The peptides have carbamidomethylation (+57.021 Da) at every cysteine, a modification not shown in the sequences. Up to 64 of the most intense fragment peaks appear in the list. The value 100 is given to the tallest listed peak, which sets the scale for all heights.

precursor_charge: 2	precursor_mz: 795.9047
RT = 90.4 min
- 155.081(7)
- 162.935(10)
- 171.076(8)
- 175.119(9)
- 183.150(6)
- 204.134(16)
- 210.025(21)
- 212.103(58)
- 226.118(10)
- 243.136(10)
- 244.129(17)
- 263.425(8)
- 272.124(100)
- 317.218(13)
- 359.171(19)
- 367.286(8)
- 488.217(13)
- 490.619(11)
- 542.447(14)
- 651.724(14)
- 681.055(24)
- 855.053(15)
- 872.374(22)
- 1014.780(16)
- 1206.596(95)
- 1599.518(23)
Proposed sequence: GDVLPNFEAETTIGK [0.85]
PTMs: none
Precursor mass error: +0.7 ppm
Bond coverage: 4 of 14
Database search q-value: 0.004
Termini: one end was not made by the enzyme
Interpreted peaks:
- 155.081(7) = ?
- 162.935(10) = ?
- 171.076(8) = ?
- 175.119(9) = ?
- 183.150(6) = ?
- 204.134(16) = y2
- 210.025(21) = ?
- 212.103(58) = internal PN
- 226.118(10) = ?
- 243.136(10) = ?
- 244.129(17) = a3
- 263.425(8) = ?
- 272.124(100) = b3
- 317.218(13) = y3
- 359.171(19) = internal PNF
- 367.286(8) = ?
- 488.217(13) = internal PNFE
- 490.619(11) = ?
- 542.447(14) = ?
- 651.724(14) = ?
- 681.055(24) = ?
- 855.053(15) = ?
- 872.374(22) = ?
- 1014.780(16) = ?
- 1206.596(95) = y11
- 1599.518(23) = ?

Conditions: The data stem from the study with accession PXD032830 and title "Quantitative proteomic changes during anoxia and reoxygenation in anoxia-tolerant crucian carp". Sample conditions: organism: Carassius carassius. Digest: trypsin. Data acquired on Q Exactive.